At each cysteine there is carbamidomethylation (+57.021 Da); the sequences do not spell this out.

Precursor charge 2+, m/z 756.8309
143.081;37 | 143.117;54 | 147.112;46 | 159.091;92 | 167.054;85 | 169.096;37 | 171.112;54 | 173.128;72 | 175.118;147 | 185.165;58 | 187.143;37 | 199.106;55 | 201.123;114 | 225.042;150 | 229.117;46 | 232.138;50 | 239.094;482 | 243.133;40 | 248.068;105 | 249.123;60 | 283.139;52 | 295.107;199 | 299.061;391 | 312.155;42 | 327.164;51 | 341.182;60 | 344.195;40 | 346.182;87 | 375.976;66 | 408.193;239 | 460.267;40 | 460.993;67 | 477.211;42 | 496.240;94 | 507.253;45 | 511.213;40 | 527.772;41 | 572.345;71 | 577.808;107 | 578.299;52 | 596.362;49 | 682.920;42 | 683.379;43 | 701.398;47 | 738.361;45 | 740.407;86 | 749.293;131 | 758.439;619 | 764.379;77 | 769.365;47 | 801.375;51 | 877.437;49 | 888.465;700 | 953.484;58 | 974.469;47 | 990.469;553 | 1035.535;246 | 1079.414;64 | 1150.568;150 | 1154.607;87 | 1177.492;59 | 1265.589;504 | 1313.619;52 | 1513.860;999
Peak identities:
888.47,y8
1265.59,y11
1035.54,y9
1150.57,y10
175.12,y1
248.07,b2
346.18,y3
740.41,y7-NH3
572.35,y5
232.14,y2
683.38,y6-NH3
Sequence: SCDDFMGQLLNGR - confident
Modifications: only the fixed ones
Formula: C61H97N19O22S2
Calculated mass: 1511.6497 Da
Precursor error: -1.6 ppm
Cleavages seen: 8 of 12
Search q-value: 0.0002
Measured neutral mass: 1511.647 Da

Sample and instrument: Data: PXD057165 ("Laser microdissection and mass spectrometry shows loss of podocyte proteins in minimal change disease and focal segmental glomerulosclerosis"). This one is from Homo sapiens. Conditions of this sample: material: kidney glomeruli (laser-microdissected, FFPE biopsy); clinical group: control (time zero kidney transplant). Protein cleavage by trypsin. The spectra were recorded on Q Exactive.